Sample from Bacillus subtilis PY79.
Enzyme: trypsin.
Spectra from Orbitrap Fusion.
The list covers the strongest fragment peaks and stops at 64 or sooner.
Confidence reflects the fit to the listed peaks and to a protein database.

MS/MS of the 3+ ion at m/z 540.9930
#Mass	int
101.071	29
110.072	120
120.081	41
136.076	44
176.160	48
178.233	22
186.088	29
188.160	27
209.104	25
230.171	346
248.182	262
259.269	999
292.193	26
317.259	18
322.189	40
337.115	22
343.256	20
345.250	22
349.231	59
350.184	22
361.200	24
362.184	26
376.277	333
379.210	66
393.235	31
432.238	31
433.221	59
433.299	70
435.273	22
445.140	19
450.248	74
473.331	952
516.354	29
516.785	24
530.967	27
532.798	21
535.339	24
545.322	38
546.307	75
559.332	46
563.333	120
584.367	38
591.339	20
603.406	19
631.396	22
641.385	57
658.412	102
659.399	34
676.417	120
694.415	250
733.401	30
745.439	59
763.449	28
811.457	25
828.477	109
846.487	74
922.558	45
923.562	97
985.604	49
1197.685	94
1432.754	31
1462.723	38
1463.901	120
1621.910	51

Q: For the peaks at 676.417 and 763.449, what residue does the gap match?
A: The interval measures 87.032 and matches serine (S), residue mass 87.032.

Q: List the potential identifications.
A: QLHALLSTVGQPK(tmt)
Chance of being right: 0.99

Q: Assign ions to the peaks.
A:
101.071,a1
110.072,immonium H
186.088,int(GQ)
209.104,int(HA)
230.171,whole tag
322.189,int(LHA)
361.200,b3-H2O
362.184,b3-NH3
376.277,y1
379.210,b3
432.238,b4-H2O
433.221,b4-NH3
435.273,int(LHAL)
450.248,b4
473.331,y2
535.339,a5
545.322,b5-H2O
546.307,b5-NH3
563.333,b5
584.367,y3-NH3
641.385,y4-NH3
658.412,y4
676.417,b6
745.439,b7-H2O
763.449,b7
846.487,b8-H2O